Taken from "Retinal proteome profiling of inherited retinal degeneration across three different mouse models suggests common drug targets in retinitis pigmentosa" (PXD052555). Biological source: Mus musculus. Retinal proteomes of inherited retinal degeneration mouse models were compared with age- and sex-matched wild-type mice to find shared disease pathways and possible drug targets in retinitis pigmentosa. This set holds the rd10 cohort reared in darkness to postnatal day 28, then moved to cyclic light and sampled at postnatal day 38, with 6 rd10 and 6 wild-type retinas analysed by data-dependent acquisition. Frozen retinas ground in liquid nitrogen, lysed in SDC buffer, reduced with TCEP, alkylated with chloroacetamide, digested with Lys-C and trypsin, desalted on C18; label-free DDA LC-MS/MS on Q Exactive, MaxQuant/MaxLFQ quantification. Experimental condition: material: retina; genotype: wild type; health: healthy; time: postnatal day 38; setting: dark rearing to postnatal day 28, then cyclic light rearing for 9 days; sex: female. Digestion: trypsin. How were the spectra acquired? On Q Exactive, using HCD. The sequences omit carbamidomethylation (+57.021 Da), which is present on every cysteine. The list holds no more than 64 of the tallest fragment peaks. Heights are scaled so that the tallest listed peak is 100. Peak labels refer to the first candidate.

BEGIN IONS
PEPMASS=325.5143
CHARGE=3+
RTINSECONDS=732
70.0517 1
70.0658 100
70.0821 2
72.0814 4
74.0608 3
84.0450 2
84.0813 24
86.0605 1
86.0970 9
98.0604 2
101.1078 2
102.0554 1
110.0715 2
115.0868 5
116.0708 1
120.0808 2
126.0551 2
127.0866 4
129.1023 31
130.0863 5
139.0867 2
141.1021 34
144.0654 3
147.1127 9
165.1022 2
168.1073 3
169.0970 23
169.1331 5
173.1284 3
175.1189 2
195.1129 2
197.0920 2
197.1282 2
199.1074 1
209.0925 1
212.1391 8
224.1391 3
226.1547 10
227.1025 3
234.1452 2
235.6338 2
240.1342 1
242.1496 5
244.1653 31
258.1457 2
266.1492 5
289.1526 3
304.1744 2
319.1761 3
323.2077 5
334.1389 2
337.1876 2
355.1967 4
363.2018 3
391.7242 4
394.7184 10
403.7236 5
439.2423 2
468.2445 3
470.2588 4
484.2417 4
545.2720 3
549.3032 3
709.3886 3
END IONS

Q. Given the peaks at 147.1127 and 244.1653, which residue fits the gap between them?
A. A difference of 97.0526 is observed; it matches proline (P), residue mass 97.0528.

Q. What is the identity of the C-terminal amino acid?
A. Lysine, symbol K.

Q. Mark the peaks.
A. y1 147.1127; y1(2+) 74.0608; y2 244.1653; y4 470.2588; y4(2+) 235.6338; y7 709.3886; y7(2+) 355.1967; y8(2+) 403.7236; y9(2+) 439.2423; b2 169.0970; b3 266.1492; b4 337.1876; y1-18 129.1023; y1-17 130.0863; y2-18 226.1547; y8-18(2+) 394.7184; b4-18 319.1761; a2 141.1021; internal PE-28 199.1074; internal PE-18 209.0925; internal PE 227.1025; internal APA 240.1342; immonium P 70.0658; immonium E-18 84.0450; immonium K-17 84.0813; immonium K 101.1078; immonium E 102.0554

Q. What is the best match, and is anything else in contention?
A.
1. PAPAPAPEPK | near certain, 99%